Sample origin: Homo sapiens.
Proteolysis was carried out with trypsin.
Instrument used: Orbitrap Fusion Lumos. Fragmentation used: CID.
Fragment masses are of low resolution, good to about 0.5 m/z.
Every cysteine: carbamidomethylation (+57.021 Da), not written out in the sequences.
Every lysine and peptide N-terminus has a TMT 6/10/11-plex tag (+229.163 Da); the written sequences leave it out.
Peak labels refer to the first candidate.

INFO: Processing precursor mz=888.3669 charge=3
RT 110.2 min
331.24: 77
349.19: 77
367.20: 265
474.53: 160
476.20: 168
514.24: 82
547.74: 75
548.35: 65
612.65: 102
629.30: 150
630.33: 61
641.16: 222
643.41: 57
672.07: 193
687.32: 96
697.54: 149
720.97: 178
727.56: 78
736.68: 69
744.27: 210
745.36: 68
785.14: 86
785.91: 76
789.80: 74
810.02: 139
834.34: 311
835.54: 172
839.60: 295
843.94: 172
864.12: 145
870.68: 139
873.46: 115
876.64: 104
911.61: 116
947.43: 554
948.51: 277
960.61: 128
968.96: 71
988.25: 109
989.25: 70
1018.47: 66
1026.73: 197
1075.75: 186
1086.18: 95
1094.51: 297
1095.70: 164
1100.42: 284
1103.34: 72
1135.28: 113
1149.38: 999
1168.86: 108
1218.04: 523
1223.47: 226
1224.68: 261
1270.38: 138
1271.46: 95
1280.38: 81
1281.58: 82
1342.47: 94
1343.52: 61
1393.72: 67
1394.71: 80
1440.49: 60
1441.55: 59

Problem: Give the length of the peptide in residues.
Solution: 21 residues in total.

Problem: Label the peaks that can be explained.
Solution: 367.20 (y3 +HPN) | 514.24 (y4 +F) | 629.30 (y5 +D) | 744.27 (y6 +D) | 988.25 (y8 +DE) | 1103.34 (y9 +D) | 1270.38 (y10 +S[Phospho]) | 1440.49 (y12 +GL) | 720.97 (y12^2+) | 785.14 (y13^2+ +E) | 476.20 (b2 +DM) | 630.33 (b4 +PG) | 687.32 (b5 +G) | 834.34 (b6 +F) | 947.43 (b7 +L) | 547.74 (b8^2+ +F) | 1223.47 (b9 +E) | 641.16 (b10^2+ +G) | 1393.72 (b11 +L) | 697.54 (b11^2+) | 960.61 (b15^2+) | 1075.75 (b17^2+ +DD) | 1149.38 (b18^2+ +F) | 349.19 (y3-H2O) | 643.41 (y11-H3PO4^2+) | 1342.47 (y12-H3PO4) | 810.02 (y14-H3PO4^2+) | 789.80 (b13-H3PO4^2+) | 911.61 (b15-H3PO4^2+) | 1026.73 (b17-H3PO4^2+) | 1100.42 (b18-H3PO4^2+) | 1094.51 (b8 or y19^2+) | 745.36 (y6 isotope) | 835.54 (b6 isotope) | 948.51 (b7 isotope) | 989.25 (y8 isotope) | 1271.46 (y10 isotope) | 1343.52 (y12-H3PO4 isotope) | 1441.55 (y12 isotope)

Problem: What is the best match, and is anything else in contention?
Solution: DMPGGFLFEGLS[Phospho]DDEDDFHPN
Est. probability: 99%

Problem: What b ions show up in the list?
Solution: b2, b4, b5, b6, b7, b8, b9, b10, b11, b15, b17 and b18.

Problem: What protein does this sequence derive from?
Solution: Ubiquitin-like protein 7 (UBL7, Q96S82), residues 219 to 239.